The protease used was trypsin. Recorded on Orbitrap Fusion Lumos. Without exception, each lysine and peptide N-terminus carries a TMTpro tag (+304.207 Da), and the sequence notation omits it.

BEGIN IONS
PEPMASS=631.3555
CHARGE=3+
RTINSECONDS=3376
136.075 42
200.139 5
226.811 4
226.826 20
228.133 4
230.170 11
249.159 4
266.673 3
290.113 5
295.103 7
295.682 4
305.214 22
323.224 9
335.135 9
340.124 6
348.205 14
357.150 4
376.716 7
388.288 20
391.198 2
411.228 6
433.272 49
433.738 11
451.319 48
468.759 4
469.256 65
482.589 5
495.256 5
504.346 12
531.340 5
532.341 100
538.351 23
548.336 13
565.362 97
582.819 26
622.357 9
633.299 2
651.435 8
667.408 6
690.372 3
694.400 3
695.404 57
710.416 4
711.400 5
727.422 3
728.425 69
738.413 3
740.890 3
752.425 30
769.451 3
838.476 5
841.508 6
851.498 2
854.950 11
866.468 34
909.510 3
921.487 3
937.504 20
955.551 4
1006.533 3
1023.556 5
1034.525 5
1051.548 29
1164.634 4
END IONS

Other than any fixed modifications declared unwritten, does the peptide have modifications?
No modifications to list.

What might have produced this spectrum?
{"QVYGNANLYNK": "very strong, 99%"}

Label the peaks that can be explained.
532.341 b2; 565.362 y2; 728.425 y3; 695.404 b3; 433.272 b1; 451.319 y1; 136.075 imm(Y); 866.468 b5; 752.425 b4; 1051.548 b7; 305.214 tag ion; 937.504 b6; 548.336 y2-NH3; 504.346 a2; 335.135 int. YGN; 841.508 y4; 667.408 a3; 1034.525 b7-NH3; 200.139 int. NL-CO; 711.400 y3-NH3; 838.476 a5; 1023.556 a7; 357.150 int. GNAN; 228.133 int. NL; 955.551 y5; 710.416 y3-H2O; 1164.634 b8; 909.510 a6; 391.198 int. NLY

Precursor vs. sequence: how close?
Calculated m/z 631.3556 implies an error of -0.1 ppm.

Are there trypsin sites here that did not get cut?
No missed sites.

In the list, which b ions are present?
b1, b2, b3, b4, b5, b6, b7 and b8.